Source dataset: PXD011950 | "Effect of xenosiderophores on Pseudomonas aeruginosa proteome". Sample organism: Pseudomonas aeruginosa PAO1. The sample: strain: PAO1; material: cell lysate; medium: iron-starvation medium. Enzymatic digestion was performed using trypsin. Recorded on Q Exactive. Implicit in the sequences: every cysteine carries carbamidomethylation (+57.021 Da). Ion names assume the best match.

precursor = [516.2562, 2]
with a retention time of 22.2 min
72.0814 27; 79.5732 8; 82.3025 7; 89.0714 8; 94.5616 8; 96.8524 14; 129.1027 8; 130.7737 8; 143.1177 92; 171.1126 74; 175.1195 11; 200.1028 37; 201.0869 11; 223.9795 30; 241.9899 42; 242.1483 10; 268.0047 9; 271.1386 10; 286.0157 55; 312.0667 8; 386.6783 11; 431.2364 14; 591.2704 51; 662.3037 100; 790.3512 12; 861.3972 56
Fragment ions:
| m/z | ion |
|---|---|
| 175.12 | y1 +R |
| 431.24 | y4 +AAN |
| 591.27 | y5 +C |
| 662.30 | y6 +A |
| 790.35 | y7 +Q |
| 861.40 | y8 +A |
| 171.11 | b2 +AV |
| 242.15 | b3 +A |
| 143.12 | a2 |
| 200.10 | internal AQ |
| 271.14 | internal AQA |
| 72.08 | imm(V) |
ID: AVAQACAANR 0.99
Molecular formula: C40H70N16O14S
Error: +0.0 ppm
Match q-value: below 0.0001
Organism: Pseudomonas aeruginosa
Precursor neutral mass: 1030.498 Da
Residues whose order the peaks leave open: A1-V2, A7-N9